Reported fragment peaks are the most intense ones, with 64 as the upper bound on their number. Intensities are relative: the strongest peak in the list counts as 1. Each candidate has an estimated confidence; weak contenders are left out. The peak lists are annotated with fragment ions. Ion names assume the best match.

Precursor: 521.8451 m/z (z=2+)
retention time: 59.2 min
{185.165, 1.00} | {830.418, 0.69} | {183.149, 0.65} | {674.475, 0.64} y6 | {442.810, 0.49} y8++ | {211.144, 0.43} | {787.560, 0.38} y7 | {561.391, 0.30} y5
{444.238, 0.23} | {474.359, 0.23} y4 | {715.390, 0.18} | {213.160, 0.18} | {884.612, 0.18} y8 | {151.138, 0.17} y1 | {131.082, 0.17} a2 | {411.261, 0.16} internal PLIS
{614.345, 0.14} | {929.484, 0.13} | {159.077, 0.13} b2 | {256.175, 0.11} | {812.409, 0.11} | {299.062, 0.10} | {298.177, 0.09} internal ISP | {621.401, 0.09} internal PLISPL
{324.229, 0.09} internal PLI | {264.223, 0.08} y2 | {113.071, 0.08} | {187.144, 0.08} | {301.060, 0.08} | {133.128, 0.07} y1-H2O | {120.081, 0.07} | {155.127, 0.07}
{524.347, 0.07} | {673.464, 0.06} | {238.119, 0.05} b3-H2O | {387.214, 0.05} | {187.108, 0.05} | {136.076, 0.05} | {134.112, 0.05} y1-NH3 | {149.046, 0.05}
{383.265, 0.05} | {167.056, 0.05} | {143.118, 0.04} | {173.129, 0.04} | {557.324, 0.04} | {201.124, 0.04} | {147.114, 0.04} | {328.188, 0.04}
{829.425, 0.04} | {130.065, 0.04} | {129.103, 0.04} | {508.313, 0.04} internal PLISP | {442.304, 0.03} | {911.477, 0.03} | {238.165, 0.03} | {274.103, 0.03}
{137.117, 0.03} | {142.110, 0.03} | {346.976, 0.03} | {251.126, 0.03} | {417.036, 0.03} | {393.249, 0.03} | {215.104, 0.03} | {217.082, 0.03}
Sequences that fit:
* GTPLISPLIK(+4) - almost certain
Mods: a SILAC label on K10 | Formula: C49H83[2H]4N11O13 | Calculated monoisotopic mass: 1041.6736 Da | Mass error: +2.0 ppm | Share of listed intensity explained: 38% | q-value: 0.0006 | Stretches of unproven order: G1-T2, P7-L8

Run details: The sample was taken from Homo sapiens. Sample details: strain: HAP1; material: cells; dose: 5 µM; time: 4 hours; extract: diGly (ubiquitin remnant) peptide enrichment. Digestion: trypsin. Fragment spectra were generated by HCD and measured on Q Exactive Plus.